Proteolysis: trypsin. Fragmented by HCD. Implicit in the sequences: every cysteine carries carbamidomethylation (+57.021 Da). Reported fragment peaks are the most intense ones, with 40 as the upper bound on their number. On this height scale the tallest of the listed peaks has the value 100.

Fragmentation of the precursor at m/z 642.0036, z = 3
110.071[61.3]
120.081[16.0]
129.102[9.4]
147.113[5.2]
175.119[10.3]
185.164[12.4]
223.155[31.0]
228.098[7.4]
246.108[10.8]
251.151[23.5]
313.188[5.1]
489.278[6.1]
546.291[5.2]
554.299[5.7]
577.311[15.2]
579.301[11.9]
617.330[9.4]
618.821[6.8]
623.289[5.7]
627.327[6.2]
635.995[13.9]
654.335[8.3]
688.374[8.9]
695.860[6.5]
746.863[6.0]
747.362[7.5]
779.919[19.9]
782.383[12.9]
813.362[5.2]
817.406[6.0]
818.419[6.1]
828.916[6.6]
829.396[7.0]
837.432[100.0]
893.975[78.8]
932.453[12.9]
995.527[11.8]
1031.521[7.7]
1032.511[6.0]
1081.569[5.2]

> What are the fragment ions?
{"175.12": "y1+", "489.28": "y5+", "688.37": "y7+", "779.92": "y15++", "837.43": "y16++", "893.98": "y17++", "251.15": "b2+", "554.30": "b10++", "618.82": "b11++", "654.34": "b12++", "818.42": "b15++", "828.92": "y16-NH3++", "223.16": "a2+", "636.00": "precursor-H2O+++", "110.07": "imm(H)"}

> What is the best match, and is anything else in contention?
HLDTLRATAQEAQSLGGR (prob. 0.99)

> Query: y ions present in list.
y1, y5, y7, y15, y16 and y17.

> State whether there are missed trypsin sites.
Cleavage was missed after R6, for a total of 1.

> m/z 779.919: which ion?
mz=779.919; ion=y15++; description=the last 15 residues (TLRATAQEAQSLGGR), charge 2+

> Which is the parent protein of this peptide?
Dehydrogenase/reductase SDR family member 1 (Dhrs1, Q99L04, Mus musculus), residues 40 to 57.